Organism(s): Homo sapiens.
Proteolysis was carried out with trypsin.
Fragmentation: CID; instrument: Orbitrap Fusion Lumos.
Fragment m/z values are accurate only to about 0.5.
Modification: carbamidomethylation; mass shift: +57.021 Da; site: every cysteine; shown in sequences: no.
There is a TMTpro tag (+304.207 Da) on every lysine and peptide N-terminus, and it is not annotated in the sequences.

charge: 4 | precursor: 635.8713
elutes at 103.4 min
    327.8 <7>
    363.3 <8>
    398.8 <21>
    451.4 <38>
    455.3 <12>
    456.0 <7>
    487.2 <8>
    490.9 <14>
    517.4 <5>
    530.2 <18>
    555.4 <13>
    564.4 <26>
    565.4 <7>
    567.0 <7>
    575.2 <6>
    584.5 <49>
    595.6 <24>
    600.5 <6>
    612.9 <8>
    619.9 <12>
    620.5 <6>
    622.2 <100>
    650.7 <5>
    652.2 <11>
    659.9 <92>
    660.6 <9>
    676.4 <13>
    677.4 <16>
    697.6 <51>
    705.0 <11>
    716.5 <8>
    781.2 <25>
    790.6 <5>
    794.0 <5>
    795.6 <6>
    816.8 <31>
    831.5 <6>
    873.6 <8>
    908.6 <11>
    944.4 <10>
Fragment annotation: 487.2 = y4, 567.0 = y11^2, 595.6 = y12^2, 652.2 = y13^2, 716.5 = y14^2, 781.2 = y15^2, 816.8 = y16^2, 908.6 = y18^2, 944.4 = y19^2, 517.4 = b2, 327.8 = b3^2, 363.3 = b4^2, 398.8 = b5^2, 455.3 = b6^2, 490.9 = b7^2, 555.4 = b8^2, 619.9 = b9^2, 676.4 = b10^2, 705.0 = b11^2, 831.5 = b14^2
ID: LVHAALAEELGGPVHALAIQAR [0.99]
PTMs: only the fixed ones
Molecular formula: C108[13C]7H191N31[15N]2O31
Calculated mass: 2539.4559 Da
Precursor mass error: +0.1 ppm
Bonds covered: 12 of 21
Source protein: BolA-like protein 1 (BOLA1, Q9Y3E2)
Protein positions: 88-109
Taxon: Homo sapiens
Order not shown by the fragments: L1-V2, G12-V14, H15-A18, I19-R22